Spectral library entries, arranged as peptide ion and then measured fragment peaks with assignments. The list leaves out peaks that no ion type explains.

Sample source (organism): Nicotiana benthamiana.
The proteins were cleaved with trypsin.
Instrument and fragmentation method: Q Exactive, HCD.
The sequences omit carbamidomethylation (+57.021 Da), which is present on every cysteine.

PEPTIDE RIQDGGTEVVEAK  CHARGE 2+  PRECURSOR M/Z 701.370
BEGIN PEAKS
peak_mz: 199.144 | h: 52 | ion: int VV
peak_mz: 200.140 | h: 120 | ion: y2-H2O
peak_mz: 201.122 | h: 73 | ion: y2-NH3
peak_mz: 218.150 | h: 987 | ion: y2
peak_mz: 229.118 | h: 126 | ion: int EV
peak_mz: 300.155 | h: 39 | ion: int VEA
peak_mz: 328.186 | h: 45 | ion: int EVV
peak_mz: 329.182 | h: 348 | ion: y3-H2O
peak_mz: 347.192 | h: 430 | ion: y3
peak_mz: 398.249 | h: 44 | ion: b3
peak_mz: 420.205 | h: 153 | ion: b8-H2O++
peak_mz: 429.209 | h: 199 | ion: b8++
peak_mz: 446.261 | h: 252 | ion: y4
peak_mz: 469.740 | h: 41 | ion: b9-H2O++
peak_mz: 478.743 | h: 316 | ion: b9++
peak_mz: 513.278 | h: 588 | ion: b4
peak_mz: 528.278 | h: 159 | ion: b10++
peak_mz: 545.327 | h: 120 | ion: y5
peak_mz: 592.799 | h: 54 | ion: b11++
peak_mz: 627.315 | h: 45 | ion: b6
peak_mz: 692.365 | h: 143 | ion: precursor-H2O++
peak_mz: 692.858 | h: 276 | ion: precursor-NH3++
peak_mz: 728.370 | h: 120 | ion: b7
peak_mz: 857.410 | h: 866 | ion: b8
peak_mz: 889.463 | h: 331 | ion: y9
peak_mz: 928.485 | h: 105 | ion: a9
peak_mz: 939.452 | h: 41 | ion: b9-NH3
peak_mz: 956.479 | h: 936 | ion: b9
peak_mz: 1027.552 | h: 277 | ion: a10
peak_mz: 1055.549 | h: 647 | ion: b10
peak_mz: 1156.592 | h: 164 | ion: a11
peak_mz: 1167.553 | h: 47 | ion: b11-NH3
peak_mz: 1184.589 | h: 999 | ion: b11
peak_mz: 1227.627 | h: 120 | ion: y12-H2O
peak_mz: 1255.628 | h: 439 | ion: b12
END PEAKS
Reliability: almost certain